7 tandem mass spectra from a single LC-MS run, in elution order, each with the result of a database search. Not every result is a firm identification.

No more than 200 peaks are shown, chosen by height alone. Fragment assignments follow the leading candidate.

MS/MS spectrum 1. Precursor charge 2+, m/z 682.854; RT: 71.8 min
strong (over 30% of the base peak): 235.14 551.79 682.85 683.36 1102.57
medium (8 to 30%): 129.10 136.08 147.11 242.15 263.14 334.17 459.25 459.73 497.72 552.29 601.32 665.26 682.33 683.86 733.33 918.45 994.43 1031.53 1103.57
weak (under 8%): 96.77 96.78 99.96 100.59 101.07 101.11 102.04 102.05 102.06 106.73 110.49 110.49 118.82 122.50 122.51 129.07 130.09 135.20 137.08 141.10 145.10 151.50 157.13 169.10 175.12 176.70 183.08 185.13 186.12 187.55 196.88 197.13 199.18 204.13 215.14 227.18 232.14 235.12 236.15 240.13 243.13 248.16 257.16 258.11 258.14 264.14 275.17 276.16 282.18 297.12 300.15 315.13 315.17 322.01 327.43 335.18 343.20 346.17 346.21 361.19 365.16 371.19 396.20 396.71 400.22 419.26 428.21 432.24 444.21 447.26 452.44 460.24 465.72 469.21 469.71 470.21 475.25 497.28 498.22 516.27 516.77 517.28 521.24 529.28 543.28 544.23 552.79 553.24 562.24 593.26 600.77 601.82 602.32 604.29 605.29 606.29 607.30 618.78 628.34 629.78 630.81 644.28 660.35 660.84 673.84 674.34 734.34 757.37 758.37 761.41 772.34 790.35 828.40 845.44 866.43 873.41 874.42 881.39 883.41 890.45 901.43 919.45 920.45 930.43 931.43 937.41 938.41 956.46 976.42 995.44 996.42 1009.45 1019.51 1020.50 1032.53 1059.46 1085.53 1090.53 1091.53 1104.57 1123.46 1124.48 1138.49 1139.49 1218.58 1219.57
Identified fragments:
147.11: y1 +K
275.17: y2 +Q
346.21: y3 +A
475.25: y4 +E
604.29: y5 +E
733.33: y6 +E
918.45: y7 +K(+57.02)
459.73: y7(2+)
1031.53: y8 +I
516.27: y8(2+)
1102.57: y9 +A
551.79: y9(2+)
601.32: y10(2+) +V
263.14: b2 +YV
334.17: b3 +A
447.26: b4 +I
761.41: b6 +K(+57.02)E
890.45: b7 +E
1019.51: b8 +E
1090.53: b9 +A
1218.58: b10 +Q
129.10: y1-H2O
130.09: y1-NH3
257.16: y2-H2O
258.14: y2-NH3
901.43: y7-NH3
235.14: a2
419.26: a4
673.84: precursor-H2O(2+)
682.85: precursor(2+)
157.13: internal AI-CO
185.13: internal AI
315.17: internal K(+57.02)E
101.07: immonium Q
101.11: immonium K
102.06: immonium E
136.08: immonium Y
137.08: immonium Y iso1
236.15: a2 iso1
264.14: b2 iso1
335.18: b3 iso1
516.77: y8(2+) iso1
517.28: y8(2+) iso2
552.29: y9(2+) iso1
552.79: y9(2+) iso2
601.82: y10(2+) iso1
602.32: y10(2+) iso2
605.29: y5 iso1
674.34: precursor-H2O(2+) iso1
683.36: precursor(2+) iso1
683.86: precursor(2+) iso2
734.34: y6 iso1
919.45: y7 iso1
920.45: y7 iso2
1020.50: b8 iso1
1091.53: b9 iso1
1103.57: y9 iso1
1104.57: y9 iso2
Top hit: YVAIK(+57.02)EEEAQK
Confidence: 55%
Other candidates: YVAIKE(+57.02)EEAQK (prob. 20%); something unlisted (prob. 25%)
These differ only in where the modification sits.

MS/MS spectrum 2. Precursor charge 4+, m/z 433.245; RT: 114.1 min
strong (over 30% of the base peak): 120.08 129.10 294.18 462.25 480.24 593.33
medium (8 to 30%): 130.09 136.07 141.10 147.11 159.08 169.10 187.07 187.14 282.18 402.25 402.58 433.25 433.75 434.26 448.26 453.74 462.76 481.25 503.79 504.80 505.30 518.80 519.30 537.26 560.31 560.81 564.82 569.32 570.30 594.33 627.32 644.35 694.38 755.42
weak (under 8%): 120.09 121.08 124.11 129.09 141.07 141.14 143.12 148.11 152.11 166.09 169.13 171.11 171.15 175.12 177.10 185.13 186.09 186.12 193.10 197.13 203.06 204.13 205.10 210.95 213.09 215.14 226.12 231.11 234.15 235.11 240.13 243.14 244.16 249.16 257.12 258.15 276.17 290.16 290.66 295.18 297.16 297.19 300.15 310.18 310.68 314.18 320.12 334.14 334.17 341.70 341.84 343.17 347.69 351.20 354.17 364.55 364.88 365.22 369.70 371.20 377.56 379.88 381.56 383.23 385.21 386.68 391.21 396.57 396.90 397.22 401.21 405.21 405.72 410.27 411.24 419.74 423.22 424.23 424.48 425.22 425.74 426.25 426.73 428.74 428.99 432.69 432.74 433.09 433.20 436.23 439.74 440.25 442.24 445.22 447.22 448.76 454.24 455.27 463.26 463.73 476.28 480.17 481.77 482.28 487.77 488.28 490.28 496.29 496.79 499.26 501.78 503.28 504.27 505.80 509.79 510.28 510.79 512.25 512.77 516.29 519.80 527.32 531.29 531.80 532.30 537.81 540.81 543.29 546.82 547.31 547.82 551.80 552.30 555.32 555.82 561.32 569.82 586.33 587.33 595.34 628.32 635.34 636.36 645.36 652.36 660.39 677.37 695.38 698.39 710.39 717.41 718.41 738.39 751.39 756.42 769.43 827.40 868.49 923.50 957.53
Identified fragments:
147.11: y1 +K
294.18: y2 +F
423.22: y3 +E
480.24: y4 +G
593.33: y5 +I
694.38: y6 +T
347.69: y6(2+)
488.28: y9(2+) +PAL
411.24: y11(3+) +QK
186.12: b1 +(+57.02)-K
243.14: b2 +G
371.20: b3 +Q
442.24: b4 +A
499.26: b5 +G
627.32: b6 +Q
755.42: b7 +K
426.73: b8(2+) +P
923.50: b9 +A
462.25: b9(2+)
518.80: b10(2+) +L
569.32: b11(2+) +T
379.88: b11(3+)
129.10: y1-H2O
130.09: y1-NH3
276.17: y2-H2O
405.21: y3-H2O
957.53: y9-H2O
636.36: y12-NH3(2+)
226.12: b2-NH3
354.17: b3-NH3
177.10: b3-H2O(2+)
424.23: b4-H2O
738.39: b7-NH3
369.70: b7-NH3(2+)
453.74: b9-NH3(2+)
509.79: b10-H2O(2+)
510.28: b10-NH3(2+)
560.31: b11-H2O(2+)
428.74: precursor-H2O(4+)
428.99: precursor-NH3(4+)
141.10: internal PA-CO
143.12: internal IG-CO
159.08: internal GE-CO
169.10: internal PA
171.11: internal IG
185.13: internal AL
186.09: internal GQ
187.07: internal GE
187.14: internal LT-CO
197.13: internal LT-H2O
215.14: internal LT
257.12: internal GQA
282.18: internal PAL
300.15: internal IGE
314.18: internal GQK
334.14: internal GEF
383.23: internal PALT
385.21: internal AGQK
410.27: internal KPAL
447.22: internal IGEF
120.08: immonium F
121.08: immonium F iso1
148.11: y1 iso1
295.18: y2 iso1
454.24: b9-NH3(2+) iso1
462.76: b9(2+) iso1
463.26: b9(2+) iso2
481.25: y4 iso1
510.79: b10-NH3(2+) iso1
519.30: b10(2+) iso1
519.80: b10(2+) iso2
560.81: b11-H2O(2+) iso1
561.32: b11-H2O(2+) iso2
569.82: b11(2+) iso1
594.33: y5 iso1
628.32: b6 iso1
695.38: y6 iso1
756.42: b7 iso1
Top hit: (+57.02)-KGQAGQKPALTIGEFK
Confidence: 60%
Other candidates: K(+57.02)GQAGQKPALTIGEFK (prob. 15%); something unlisted (prob. 25%)
These differ only in where the modification sits.

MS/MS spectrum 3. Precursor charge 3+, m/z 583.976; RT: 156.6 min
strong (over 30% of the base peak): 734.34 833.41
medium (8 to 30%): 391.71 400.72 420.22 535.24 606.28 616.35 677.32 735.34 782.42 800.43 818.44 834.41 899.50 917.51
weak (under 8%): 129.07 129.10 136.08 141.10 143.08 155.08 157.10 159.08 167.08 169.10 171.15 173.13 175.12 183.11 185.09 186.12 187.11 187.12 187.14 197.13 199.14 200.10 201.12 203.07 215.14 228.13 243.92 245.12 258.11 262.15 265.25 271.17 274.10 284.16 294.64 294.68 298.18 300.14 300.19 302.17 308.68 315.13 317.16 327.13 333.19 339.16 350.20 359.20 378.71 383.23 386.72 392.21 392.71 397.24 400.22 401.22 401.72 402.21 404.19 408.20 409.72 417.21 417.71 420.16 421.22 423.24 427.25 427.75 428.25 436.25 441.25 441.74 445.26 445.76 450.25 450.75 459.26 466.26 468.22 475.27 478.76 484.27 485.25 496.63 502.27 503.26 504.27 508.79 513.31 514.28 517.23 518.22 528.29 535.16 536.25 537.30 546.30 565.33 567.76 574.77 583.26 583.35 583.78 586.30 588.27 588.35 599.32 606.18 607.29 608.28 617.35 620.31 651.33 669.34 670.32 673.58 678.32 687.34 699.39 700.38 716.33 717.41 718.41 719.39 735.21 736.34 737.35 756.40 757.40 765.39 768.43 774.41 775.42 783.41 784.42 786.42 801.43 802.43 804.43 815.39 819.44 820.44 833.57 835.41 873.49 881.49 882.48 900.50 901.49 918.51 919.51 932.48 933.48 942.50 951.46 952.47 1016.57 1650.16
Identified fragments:
175.12: y1 +R
262.15: y2 +S
333.19: y3 +A
420.22: y4 +S
535.24: y5 +D
606.28: y6 +A
677.32: y7 +A
339.16: y7(2+)
734.34: y8 +G
833.41: y9 +V
417.21: y9(2+)
932.48: y10 +V
317.16: b2 +MK(+57.02)
404.19: b3 +S
503.26: b4 +V
616.35: b5 +I
308.68: b5(2+)
359.20: b6(2+) +T
818.44: b7 +T
409.72: b7(2+)
917.51: b8 +V
459.26: b8(2+)
1016.57: b9 +V
508.79: b9(2+)
537.30: b10(2+) +G
245.12: y2-NH3
402.21: y4-H2O
517.23: y5-H2O
588.27: y6-H2O
294.64: y6-H2O(2+)
716.33: y8-H2O
815.39: y9-H2O
408.20: y9-H2O(2+)
300.14: b2-NH3
485.25: b4-H2O
599.32: b5-NH3
699.39: b6-H2O
350.20: b6-H2O(2+)
800.43: b7-H2O
400.72: b7-H2O(2+)
899.50: b8-H2O
450.25: b8-H2O(2+)
528.29: b10-H2O(2+)
475.27: a4
588.35: a5
129.07: internal GA
129.10: internal VG-CO
143.08: internal AA
157.10: internal VG
159.08: internal SA
169.10: internal SV-H2O
171.15: internal VV-CO
173.13: internal TV-CO
183.11: internal TV-H2O
187.11: internal SV
187.14: internal IT-CO
197.13: internal IT-H2O
199.14: internal VV
200.10: internal GAA
201.12: internal TV
203.07: internal DS
215.14: internal IT
228.13: internal VGA
258.11: internal AAD
274.10: internal ADS
300.19: internal SVI
315.13: internal GAAD
401.22: b7-H2O(2+) iso1
401.72: b7-H2O(2+) iso2
417.71: y9(2+) iso1
421.22: y4 iso1
450.75: b8-H2O(2+) iso1
504.27: b4 iso1
536.25: y5 iso1
607.29: y6 iso1
608.28: y6 iso2
617.35: b5 iso1
678.32: y7 iso1
700.38: b6-H2O iso1
735.34: y8 iso1
736.34: y8 iso2
801.43: b7-H2O iso1
819.44: b7 iso1
820.44: b7 iso2
834.41: y9 iso1
835.41: y9 iso2
900.50: b8-H2O iso1
918.51: b8 iso1
919.51: b8 iso2
933.48: y10 iso1
Top hit: MK(+57.02)SVITTVVGAADSASR
Confidence: 35%
Other candidates: (+57.02)-MKSVITTVVGAADSASR (prob. 35%); something unlisted (prob. 30%)
These differ only in where the modification sits.

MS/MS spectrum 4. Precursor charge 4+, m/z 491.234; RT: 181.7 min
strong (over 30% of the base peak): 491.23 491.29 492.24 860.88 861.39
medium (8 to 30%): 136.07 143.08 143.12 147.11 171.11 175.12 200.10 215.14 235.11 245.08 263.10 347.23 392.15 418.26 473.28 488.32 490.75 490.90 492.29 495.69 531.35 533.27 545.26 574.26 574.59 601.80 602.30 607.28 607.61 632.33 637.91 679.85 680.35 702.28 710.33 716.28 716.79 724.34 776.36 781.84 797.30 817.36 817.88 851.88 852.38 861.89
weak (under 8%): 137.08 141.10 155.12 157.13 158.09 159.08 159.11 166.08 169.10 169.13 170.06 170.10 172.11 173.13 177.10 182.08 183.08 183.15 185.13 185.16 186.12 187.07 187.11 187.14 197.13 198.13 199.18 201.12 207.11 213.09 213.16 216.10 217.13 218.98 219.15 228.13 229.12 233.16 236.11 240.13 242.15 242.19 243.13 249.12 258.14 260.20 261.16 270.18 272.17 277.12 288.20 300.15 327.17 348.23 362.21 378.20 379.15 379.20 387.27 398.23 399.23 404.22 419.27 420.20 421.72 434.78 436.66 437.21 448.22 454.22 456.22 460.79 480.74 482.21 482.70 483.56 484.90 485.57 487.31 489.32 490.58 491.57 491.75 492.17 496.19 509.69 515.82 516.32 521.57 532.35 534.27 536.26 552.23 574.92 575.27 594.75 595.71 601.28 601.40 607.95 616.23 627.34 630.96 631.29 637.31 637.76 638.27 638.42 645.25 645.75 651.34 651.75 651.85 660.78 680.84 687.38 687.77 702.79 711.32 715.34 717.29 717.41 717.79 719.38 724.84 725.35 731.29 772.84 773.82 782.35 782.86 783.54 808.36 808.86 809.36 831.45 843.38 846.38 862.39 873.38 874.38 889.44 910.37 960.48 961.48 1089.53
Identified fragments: no assignments
Top hit: no reliable match

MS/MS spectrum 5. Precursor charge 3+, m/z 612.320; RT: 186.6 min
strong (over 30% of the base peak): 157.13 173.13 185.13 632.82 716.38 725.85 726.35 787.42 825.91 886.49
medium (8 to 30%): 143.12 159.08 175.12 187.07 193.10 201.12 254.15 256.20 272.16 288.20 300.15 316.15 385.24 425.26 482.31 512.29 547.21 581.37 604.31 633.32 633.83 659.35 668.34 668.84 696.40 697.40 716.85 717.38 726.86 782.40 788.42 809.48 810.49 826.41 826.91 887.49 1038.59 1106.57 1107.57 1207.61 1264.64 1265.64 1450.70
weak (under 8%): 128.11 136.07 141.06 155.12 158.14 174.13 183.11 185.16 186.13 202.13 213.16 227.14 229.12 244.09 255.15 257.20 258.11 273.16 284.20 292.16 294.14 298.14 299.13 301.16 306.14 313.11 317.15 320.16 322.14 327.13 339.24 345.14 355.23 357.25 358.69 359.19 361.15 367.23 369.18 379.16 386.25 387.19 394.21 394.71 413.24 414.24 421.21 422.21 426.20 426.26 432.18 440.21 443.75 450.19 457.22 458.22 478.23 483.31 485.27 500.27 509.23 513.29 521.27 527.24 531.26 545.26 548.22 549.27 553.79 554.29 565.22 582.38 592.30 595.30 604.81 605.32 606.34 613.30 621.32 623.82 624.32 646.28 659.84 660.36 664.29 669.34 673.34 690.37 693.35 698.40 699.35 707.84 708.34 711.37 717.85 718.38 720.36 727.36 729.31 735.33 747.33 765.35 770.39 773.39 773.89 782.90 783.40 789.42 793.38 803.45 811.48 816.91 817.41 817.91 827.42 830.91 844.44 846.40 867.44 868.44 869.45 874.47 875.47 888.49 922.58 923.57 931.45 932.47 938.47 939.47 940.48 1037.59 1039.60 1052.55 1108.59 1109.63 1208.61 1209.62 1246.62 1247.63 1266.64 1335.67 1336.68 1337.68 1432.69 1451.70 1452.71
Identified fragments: no assignments
Top hit: unassigned

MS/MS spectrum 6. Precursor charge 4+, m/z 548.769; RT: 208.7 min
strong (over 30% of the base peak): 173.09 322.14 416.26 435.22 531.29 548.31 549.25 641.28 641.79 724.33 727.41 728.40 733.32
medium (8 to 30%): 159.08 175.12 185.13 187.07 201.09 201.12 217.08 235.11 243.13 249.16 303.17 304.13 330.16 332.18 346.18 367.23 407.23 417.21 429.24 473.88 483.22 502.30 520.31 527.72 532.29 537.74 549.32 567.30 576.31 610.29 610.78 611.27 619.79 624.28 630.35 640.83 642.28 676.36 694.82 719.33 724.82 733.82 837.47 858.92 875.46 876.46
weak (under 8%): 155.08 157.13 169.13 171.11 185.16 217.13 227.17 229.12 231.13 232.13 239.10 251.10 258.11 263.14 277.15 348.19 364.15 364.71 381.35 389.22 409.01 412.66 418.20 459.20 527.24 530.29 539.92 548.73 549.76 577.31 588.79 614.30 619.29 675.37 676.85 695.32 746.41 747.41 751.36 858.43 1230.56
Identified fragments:
175.12: y1 +R
303.17: y2 +Q
416.26: y3 +L
531.29: y4 +D
630.35: y5 +V
727.41: y6 +P
694.82: y12(2+)
751.36: y13(2+) +L
201.09: b2 +AE
364.15: b3 +Y
173.09: a2
532.29: y4 iso1
695.32: y12(2+) iso1
Top hit: AEYLVDLPDINPSPVDLQR + a calcium ion in place of two protons (+37.947 Da) (site open)
Confidence: 90%
Other candidates: none

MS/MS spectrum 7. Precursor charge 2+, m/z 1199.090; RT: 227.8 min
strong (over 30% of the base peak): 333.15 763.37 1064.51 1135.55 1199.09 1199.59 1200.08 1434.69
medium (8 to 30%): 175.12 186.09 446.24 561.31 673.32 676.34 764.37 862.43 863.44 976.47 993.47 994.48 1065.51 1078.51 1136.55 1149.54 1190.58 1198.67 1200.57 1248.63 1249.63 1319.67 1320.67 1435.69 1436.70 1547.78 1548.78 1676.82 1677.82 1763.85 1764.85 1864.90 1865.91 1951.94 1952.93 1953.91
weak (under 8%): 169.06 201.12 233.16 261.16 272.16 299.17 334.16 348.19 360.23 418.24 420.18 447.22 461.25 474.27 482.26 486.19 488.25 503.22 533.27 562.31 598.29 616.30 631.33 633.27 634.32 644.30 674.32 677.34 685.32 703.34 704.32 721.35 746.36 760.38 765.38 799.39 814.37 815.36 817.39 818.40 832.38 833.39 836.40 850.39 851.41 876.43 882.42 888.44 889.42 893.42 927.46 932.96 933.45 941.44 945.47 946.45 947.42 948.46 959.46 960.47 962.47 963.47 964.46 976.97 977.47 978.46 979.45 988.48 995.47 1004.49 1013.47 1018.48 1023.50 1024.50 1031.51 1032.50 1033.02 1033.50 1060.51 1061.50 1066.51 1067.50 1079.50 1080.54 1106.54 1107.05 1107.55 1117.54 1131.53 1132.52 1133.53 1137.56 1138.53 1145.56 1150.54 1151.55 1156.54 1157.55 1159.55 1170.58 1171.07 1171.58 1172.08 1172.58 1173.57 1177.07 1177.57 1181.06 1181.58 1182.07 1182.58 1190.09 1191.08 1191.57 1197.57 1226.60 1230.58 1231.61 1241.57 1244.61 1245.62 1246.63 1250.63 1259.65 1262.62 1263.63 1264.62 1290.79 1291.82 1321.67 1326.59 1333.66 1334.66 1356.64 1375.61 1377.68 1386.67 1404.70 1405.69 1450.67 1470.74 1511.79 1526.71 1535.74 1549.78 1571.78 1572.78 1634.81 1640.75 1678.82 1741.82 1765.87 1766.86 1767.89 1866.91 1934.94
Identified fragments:
175.12: y1 +R
360.23: y2 +K(+57.02)
474.27: y3 +N
561.31: y4 +S
676.34: y5 +D
763.37: y6 +S
862.43: y7 +V
993.47: y8 +M
1064.51: y9 +A
1135.55: y10 +A
1248.63: y11 +L
1319.67: y12 +A
1434.69: y13 +D
1547.78: y14 +I
1676.82: y15 +E
1763.85: y16 +S
882.42: y16(2+)
1864.90: y17 +T
932.96: y17(2+)
1951.94: y18 +S
976.47: y18(2+)
1033.02: y19(2+) +I
1106.54: y20(2+) +F
1170.58: y21(2+) +Q
186.09: b2 +GQ
333.15: b3 +F
446.24: b4 +I
533.27: b5 +S
634.32: b6 +T
721.35: b7 +S
850.39: b8 +E
963.47: b9 +I
1149.54: b11 +DA
1262.62: b12 +L
1333.66: b13 +A
1404.70: b14 +A
1535.74: b15 +M
1634.81: b16 +V
1117.54: y10-H2O
1231.61: y11-NH3
1024.50: y19-NH3(2+)
169.06: b2-NH3
616.30: b6-H2O
703.34: b7-H2O
704.32: b7-NH3
832.38: b8-H2O
945.47: b9-H2O
946.45: b9-NH3
1131.53: b11-H2O
1244.61: b12-H2O
418.24: a4
1190.09: precursor-H2O(2+)
1190.58: precursor-NH3(2+)
1199.09: precursor(2+)
201.12: internal IS
233.16: internal FI-CO
261.16: internal FI
348.19: internal FIS
334.16: b3 iso1
562.31: y4 iso1
677.34: y5 iso1
764.37: y6 iso1
765.38: y6 iso2
833.39: b8-H2O iso1
863.44: y7 iso1
976.97: y18(2+) iso1
977.47: y18(2+) iso2
994.48: y8 iso1
995.47: y8 iso2
1065.51: y9 iso1
1066.51: y9 iso2
1107.05: y20(2+) iso1
1107.55: y20(2+) iso2
1136.55: y10 iso1
1137.56: y10 iso2
1150.54: b11 iso1
1151.55: b11 iso2
1171.07: y21(2+) iso1
1171.58: y21(2+) iso2
1172.08: y21(2+) iso3
1191.08: precursor-NH3(2+) iso1
1191.57: precursor-NH3(2+) iso2
1199.59: precursor(2+) iso1
1200.08: precursor(2+) iso2
1245.62: b12-H2O iso1
1246.63: b12-H2O iso2
1249.63: y11 iso1
1250.63: y11 iso2
1263.63: b12 iso1
1320.67: y12 iso1
1321.67: y12 iso2
1334.66: b13 iso1
1405.69: b14 iso1
1435.69: y13 iso1
1436.70: y13 iso2
1548.78: y14 iso1
1549.78: y14 iso2
1677.82: y15 iso1
1678.82: y15 iso2
1764.85: y16 iso1
1865.91: y17 iso1
1866.91: y17 iso2
Top hit: GQFISTSEIDALAAMVSDSNK(+57.02)R
Confidence: 90%
Other candidates: none

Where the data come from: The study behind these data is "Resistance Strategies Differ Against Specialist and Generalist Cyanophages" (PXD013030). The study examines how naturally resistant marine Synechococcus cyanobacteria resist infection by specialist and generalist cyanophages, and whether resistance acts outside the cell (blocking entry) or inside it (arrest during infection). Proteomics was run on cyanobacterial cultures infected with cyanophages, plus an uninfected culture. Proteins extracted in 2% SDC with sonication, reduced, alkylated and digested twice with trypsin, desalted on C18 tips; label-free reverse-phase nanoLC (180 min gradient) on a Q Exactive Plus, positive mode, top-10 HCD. Protease for the digest: trypsin. MS2 fragmentation method: HCD.